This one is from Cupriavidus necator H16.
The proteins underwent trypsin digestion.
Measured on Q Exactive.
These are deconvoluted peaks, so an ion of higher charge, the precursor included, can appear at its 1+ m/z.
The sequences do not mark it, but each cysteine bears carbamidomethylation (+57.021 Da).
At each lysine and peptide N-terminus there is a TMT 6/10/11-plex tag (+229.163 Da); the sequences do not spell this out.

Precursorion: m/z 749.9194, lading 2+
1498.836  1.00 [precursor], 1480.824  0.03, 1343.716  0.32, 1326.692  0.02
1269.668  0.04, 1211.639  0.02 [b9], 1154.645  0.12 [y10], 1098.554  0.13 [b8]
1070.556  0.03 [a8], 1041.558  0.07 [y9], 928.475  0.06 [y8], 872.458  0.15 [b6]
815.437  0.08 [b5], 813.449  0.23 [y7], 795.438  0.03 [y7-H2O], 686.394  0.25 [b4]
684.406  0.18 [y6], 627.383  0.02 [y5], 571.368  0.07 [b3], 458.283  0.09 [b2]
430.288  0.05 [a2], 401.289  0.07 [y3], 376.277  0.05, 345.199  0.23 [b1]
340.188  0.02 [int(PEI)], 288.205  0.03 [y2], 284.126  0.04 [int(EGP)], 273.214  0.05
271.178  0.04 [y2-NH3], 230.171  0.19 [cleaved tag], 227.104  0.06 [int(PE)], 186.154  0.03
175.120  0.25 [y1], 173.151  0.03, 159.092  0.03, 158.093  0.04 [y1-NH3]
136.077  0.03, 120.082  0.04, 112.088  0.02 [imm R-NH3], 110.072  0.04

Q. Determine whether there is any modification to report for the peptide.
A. Yes. Modification(s): deamidation on N4.

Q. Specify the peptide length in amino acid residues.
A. Peptide length = 11 residues.

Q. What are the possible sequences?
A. DILN(+0.98)EGPEILR, probability 99%